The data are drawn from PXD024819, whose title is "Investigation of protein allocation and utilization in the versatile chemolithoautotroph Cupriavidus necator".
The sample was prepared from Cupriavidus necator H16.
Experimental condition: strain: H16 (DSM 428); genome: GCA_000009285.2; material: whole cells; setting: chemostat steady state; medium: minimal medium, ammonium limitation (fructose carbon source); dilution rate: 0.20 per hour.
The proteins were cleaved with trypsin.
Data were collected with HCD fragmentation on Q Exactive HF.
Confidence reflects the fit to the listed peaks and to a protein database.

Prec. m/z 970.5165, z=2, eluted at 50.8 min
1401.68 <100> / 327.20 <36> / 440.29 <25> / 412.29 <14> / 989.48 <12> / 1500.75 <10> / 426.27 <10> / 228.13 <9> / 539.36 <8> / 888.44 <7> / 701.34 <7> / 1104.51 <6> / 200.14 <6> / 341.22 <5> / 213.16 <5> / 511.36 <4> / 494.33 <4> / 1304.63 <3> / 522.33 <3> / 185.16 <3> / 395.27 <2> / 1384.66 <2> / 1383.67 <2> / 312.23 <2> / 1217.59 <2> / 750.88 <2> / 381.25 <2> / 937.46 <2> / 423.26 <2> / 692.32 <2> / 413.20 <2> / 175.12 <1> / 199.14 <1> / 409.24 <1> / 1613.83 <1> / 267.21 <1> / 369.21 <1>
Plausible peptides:
1) VLNIVPSLDTPVC[Carbamidomethyl]QASAR, probability 99%
Modified residues: carbamidomethylation on C13; Monoisotopic mass: 1939.0197 Da; Mass error: -0.6 ppm; Cleavages seen: 10 of 17; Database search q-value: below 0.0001; Organism: Cupriavidus necator; Neutral mass: 1939.018 Da; Order not fixed by the main ion series: V1-L2, P11-A17
Peak labels: y1 +R = 175.12, y8 = 888.44, y9 +T = 989.48, y10 +D = 1104.51, y11 +L = 1217.59, y12 +S = 1304.63, y13 +P = 1401.68, y13(2+) = 701.34, y14 +V = 1500.75, y14(2+) = 750.88, y15 +I = 1613.83, b2 +VL = 213.16, b3 +N = 327.20, b4 +I = 440.29, b5 +V = 539.36, y13-18 = 1383.67, y13-17 = 1384.66, b4-17 = 423.26, b5-17 = 522.33, a2 = 185.16, a4 = 412.29, a5 = 511.36, LN-28 internal = 200.14, LN internal = 228.13, LNI internal = 341.22, PSLD internal = 413.20